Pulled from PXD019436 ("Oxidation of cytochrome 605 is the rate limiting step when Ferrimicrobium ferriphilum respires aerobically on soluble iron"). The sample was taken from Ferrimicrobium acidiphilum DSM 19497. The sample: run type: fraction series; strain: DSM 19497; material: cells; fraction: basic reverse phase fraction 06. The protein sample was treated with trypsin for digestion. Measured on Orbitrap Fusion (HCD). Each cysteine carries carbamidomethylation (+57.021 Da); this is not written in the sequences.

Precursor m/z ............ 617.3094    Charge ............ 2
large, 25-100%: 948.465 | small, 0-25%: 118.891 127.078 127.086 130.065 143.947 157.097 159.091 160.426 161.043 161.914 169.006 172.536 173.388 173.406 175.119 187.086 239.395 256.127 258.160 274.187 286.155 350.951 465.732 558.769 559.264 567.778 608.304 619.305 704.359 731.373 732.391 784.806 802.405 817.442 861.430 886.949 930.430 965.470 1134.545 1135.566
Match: VWSELSEEVR (99%)
Modifications: none
Elemental formula: C54H84N14O19
Theoretical neutral mass: 1232.6037 Da
Explained intensity: 68%
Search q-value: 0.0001
Measured neutral mass: 1232.604 Da
Order not shown by the fragments: S6-E8
Marked peaks:
159.09	imm W
175.12	y1
258.16	a2
274.19	y2
286.16	b2
465.73	y8-H2O++
558.77	y9-H2O++
559.26	y9-NH3++
567.78	y9++
608.30	precursor-H2O++
619.31	y5
732.39	y6
861.43	y7
948.47	y8
1134.55	y9